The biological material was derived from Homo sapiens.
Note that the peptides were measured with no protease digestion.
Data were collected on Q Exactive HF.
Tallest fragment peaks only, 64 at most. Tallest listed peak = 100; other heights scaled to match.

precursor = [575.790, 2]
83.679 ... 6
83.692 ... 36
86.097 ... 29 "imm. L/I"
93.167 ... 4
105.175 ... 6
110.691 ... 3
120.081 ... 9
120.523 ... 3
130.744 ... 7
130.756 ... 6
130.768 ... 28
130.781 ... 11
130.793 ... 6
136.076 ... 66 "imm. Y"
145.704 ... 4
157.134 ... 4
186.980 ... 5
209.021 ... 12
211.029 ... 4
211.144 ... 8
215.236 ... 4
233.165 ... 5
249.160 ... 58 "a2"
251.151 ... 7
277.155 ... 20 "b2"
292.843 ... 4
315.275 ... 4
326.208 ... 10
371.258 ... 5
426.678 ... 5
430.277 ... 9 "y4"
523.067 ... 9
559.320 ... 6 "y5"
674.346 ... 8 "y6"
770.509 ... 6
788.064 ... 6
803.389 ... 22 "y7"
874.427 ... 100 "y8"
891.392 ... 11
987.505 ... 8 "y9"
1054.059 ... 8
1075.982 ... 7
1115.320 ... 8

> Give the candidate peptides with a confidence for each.
YLAEDELRAA
Est. probability: 0.99

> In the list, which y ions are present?
y4, y5, y6, y7, y8 and y9.

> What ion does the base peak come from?
The peak at m/z 874.427 belongs to y8, i.e. the last 8 residues (AEDELRAA), charge 1+.

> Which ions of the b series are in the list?
b2.